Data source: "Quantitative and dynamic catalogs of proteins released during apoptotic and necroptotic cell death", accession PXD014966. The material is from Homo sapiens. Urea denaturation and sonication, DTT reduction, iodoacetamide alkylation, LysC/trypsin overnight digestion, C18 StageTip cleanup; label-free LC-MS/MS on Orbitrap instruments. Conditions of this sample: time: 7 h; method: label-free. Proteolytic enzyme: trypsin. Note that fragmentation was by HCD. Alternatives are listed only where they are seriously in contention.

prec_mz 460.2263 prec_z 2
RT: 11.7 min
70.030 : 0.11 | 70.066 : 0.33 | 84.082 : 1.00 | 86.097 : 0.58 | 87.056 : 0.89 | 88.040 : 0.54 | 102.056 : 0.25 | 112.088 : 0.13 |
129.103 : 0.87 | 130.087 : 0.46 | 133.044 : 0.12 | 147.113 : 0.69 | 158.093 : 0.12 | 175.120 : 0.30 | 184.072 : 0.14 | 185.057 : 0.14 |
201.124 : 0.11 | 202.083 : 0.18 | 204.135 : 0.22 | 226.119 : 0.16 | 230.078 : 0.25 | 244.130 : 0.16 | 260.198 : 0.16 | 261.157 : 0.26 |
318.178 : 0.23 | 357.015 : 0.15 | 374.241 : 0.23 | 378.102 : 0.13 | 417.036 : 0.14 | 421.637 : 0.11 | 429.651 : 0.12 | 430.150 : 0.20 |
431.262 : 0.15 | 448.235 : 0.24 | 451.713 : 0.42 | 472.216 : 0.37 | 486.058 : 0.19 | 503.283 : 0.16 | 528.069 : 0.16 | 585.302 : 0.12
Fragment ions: 175.120 [y1] | 448.235 [y3] | 472.216 [b4] | 585.302 [b5] | 158.093 [y1-NH3] | 451.713 [parent-NH3^2+] | 86.097 [immonium L/I] | 88.040 [immonium D] | 102.056 [immonium E] | 112.088 [immonium R-NH3] | 133.044 [immonium C(cam)]
Peptide call: RAEDLC[+57.0215]R (90%)
PTMs: carbamidomethylation on C6; Formula: C35H62N14O13S; Error: +4.2 ppm; Explained intensity: 28%; Protein: Leucine zipper protein 1 (LUZP1, Q86V48); Species: Homo sapiens